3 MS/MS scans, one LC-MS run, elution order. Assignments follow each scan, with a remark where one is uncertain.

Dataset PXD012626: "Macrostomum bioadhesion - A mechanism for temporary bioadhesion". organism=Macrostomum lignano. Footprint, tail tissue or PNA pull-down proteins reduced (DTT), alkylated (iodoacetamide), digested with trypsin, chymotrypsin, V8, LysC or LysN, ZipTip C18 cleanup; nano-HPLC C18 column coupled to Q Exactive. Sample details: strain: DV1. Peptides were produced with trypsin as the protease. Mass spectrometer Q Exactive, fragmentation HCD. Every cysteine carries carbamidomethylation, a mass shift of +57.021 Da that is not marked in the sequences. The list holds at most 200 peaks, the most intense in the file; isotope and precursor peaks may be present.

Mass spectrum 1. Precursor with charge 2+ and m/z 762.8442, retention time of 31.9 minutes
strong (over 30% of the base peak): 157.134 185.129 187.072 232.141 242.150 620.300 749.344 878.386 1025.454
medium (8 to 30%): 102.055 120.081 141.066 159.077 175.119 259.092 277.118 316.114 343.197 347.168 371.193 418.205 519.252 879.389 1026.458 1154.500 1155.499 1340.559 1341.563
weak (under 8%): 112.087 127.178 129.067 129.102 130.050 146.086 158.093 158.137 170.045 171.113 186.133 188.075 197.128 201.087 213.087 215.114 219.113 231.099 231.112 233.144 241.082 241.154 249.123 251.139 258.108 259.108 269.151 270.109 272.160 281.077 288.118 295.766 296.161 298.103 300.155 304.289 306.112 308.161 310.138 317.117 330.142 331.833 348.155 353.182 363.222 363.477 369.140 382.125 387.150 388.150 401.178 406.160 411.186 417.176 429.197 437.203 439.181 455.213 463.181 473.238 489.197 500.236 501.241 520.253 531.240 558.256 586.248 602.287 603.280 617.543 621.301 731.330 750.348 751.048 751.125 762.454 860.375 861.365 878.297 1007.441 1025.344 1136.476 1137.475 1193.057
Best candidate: no confident match
Neutral mass: 1523.674 Da

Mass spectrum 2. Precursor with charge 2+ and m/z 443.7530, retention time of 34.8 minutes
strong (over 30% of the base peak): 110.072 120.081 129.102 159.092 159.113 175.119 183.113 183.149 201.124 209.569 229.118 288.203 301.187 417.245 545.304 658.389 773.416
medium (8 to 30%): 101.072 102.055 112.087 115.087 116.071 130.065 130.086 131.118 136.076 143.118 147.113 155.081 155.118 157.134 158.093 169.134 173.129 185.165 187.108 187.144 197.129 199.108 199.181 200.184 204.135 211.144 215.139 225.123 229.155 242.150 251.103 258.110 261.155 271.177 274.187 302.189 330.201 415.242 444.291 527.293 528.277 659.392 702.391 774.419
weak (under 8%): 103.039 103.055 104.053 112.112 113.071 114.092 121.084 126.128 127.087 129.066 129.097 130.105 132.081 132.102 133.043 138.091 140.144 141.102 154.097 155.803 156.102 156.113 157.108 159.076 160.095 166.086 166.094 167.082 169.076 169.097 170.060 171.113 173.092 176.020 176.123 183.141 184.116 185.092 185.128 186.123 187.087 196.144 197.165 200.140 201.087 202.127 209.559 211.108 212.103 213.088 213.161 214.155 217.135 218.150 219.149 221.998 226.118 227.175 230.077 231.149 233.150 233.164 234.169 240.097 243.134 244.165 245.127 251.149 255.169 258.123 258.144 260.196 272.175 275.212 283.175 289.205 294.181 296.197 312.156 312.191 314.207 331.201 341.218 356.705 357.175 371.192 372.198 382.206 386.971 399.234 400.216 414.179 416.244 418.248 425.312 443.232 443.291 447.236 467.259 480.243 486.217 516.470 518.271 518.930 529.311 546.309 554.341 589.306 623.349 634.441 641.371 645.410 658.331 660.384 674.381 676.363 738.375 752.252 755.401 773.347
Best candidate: LDLQELR
Probability correct: 98%
Molecular formula: C38H67N11O13 | Neutral mass: 885.491 Da | Order not fixed by the main ion series: none
Fragment assignments: imm(Q) at 101.072 | imm(E) at 102.055 | imm(R-NH3) at 112.087 | y1-H2O at 157.108 | y1-NH3 at 158.093 | y1 at 175.119 | y1 isotope at 176.123 | a2 at 201.124 | a2 isotope at 202.127 | b2-H2O at 211.108 | b2 at 229.118 | y2-NH3 at 271.177 | y2 at 288.203 | y2 isotope at 289.205 | a3 at 314.207 | int DLQ at 357.175 | int LQE at 371.192 | y3-H2O at 399.234 | y3-NH3 at 400.216 | y3 at 417.245 | y3 isotope at 418.248 | int DLQE at 486.217 | y4-H2O at 527.293 | y4-NH3 at 528.277 | y4 at 545.304 | y4 isotope at 546.309 | y5 at 658.389 | y5 isotope at 659.392 | y6-H2O at 755.401 | y6 at 773.416 | y6 isotope at 774.419

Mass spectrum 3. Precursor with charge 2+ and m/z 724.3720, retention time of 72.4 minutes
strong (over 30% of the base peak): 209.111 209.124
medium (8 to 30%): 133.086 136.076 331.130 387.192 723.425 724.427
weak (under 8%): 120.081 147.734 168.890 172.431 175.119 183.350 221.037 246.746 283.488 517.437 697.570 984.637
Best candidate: unknown
Neutral mass: 1446.729 Da